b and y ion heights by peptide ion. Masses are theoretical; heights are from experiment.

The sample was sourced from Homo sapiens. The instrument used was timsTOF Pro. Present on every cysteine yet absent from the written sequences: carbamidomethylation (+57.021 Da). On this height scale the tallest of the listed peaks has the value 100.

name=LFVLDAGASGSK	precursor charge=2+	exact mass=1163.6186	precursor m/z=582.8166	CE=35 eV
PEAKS
261.1598 -> I=48 <b2>
291.1663 -> I=41 <y3>
360.2282 -> I=63 <b3>
378.1983 -> I=37 <y4>
449.2354 -> I=39 <y5>
506.2569 -> I=43 <y6>
577.2940 -> I=68 <y7>
692.3210 -> I=51 <y8>
805.4050 -> I=100 <y9>
904.4734 -> I=21 <y10>
1051.5419 -> I=16 <y11>

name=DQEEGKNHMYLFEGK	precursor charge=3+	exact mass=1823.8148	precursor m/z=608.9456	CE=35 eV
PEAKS
333.1768 -> I=53 <y3>
480.2453 -> I=65 <y4>
569.7711 -> I=64 <y9++>
616.7537 -> I=100 <b10++>
662.3293 -> I=55 <y11++>
726.8506 -> I=84 <y12++>
791.3719 -> I=60 <y13++>
887.4332 -> I=33 <y7>
1024.4921 -> I=14 <y8>

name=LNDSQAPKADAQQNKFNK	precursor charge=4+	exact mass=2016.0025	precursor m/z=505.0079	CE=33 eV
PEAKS
408.2242 -> I=63 <y3>
520.7540 -> I=72 <b10++>
536.3191 -> I=89 <y4>
650.3621 -> I=75 <y5>
741.3526 -> I=100 <b14++>
778.4206 -> I=56 <y6>
906.4792 -> I=75 <y7>
1092.5432 -> I=61 <y9>
1163.5803 -> I=66 <y10>

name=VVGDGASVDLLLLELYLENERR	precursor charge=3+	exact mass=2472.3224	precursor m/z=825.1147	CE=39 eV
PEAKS
199.1441 -> I=50 <b2>
256.1656 -> I=46 <b3>
287.6564 -> I=48 <y4++>
331.2201 -> I=29 <y2>
371.1925 -> I=42 <b4>
499.2511 -> I=39 <b6>
574.3056 -> I=34 <y4>
586.2831 -> I=42 <b7>
611.3148 -> I=57 <y9++>
685.3515 -> I=26 <b8>
724.3988 -> I=51 <y11++>
780.9409 -> I=27 <y12++>
837.4828 -> I=40 <y13++>
894.9963 -> I=24 <y14++>
944.5306 -> I=32 <y15++>
979.4955 -> I=14 <y7>
988.0466 -> I=100 <y16++>
1023.5651 -> I=35 <y17++>
1052.0758 -> I=47 <y18++>
1092.5796 -> I=26 <y8>
1109.5894 -> I=24 <y19++>
1138.1001 -> I=42 <y20++>
1139.6306 -> I=38 <b12>
1187.6343 -> I=46 <y21++>